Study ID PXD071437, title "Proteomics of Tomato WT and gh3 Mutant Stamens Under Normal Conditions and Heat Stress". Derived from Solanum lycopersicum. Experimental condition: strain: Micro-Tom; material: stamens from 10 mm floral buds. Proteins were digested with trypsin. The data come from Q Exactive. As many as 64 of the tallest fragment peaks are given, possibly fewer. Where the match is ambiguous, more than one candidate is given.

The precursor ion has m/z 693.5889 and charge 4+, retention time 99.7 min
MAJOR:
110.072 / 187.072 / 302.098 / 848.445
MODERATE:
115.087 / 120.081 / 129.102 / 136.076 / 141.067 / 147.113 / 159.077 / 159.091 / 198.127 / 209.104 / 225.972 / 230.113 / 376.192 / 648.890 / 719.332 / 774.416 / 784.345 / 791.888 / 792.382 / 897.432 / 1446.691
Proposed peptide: ADDATQFLDVIHAAEDADVYHDLVK (prob. 60%)
Neutral mass: 2770.326 Da
Annotation: imm. H 110.072 | imm. F 120.081 | y1-H2O 129.102 | imm. Y 136.076 | y1 147.113 | a2 159.077 | b2 187.072 | internal-HA 209.104 | internal-TQ 230.113 | b3 302.098 | y6 774.416 | y14(2+) 791.888